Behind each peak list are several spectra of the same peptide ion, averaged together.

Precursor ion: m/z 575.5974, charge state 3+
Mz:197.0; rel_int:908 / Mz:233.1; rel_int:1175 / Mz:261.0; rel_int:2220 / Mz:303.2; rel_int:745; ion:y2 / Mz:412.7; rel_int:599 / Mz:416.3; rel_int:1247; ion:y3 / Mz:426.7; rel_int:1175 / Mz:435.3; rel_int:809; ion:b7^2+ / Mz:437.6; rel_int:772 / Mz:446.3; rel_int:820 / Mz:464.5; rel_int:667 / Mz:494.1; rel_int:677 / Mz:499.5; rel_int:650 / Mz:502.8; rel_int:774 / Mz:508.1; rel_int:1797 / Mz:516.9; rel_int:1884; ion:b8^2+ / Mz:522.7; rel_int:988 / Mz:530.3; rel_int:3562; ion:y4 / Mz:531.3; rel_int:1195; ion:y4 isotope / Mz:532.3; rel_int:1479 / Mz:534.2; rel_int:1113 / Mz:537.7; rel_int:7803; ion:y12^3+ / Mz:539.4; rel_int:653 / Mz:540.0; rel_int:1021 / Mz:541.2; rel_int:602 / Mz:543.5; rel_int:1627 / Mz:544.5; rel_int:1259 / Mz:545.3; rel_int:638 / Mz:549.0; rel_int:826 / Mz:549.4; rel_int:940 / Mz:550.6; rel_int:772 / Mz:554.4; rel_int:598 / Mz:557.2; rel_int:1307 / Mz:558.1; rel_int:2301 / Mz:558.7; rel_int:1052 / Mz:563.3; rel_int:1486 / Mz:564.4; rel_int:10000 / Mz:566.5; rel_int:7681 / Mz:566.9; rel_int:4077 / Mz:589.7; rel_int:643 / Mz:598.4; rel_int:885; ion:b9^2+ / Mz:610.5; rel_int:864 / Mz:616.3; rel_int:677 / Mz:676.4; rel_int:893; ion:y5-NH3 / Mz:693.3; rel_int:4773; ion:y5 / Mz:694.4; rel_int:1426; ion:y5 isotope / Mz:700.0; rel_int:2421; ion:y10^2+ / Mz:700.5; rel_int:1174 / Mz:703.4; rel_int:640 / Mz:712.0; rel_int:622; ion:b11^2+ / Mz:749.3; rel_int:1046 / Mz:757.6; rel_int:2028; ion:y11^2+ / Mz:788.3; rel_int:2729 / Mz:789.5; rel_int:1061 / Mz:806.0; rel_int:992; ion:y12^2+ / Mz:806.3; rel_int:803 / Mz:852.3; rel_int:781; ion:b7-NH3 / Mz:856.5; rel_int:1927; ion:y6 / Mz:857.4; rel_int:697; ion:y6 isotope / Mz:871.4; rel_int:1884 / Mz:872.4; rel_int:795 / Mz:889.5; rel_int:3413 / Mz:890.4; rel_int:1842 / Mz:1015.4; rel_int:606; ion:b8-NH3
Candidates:
* NPDNHQYYYNLQR, probability 0.99
Modifications: none
Elemental formula: C76H105N23O24
Calculated monoisotopic mass: 1723.7703 Da
Cleavages seen: 8 of 12
Protein match: N-terminal acetyltransferase A complex subunit nat1 (nat1, O74985)
Protein positions: 252-264
Protein's organism: Schizosaccharomyces pombe

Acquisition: Species of origin: Schizosaccharomyces pombe. Fragmented by CID. The fragment scans are low resolution (about ±0.5 m/z).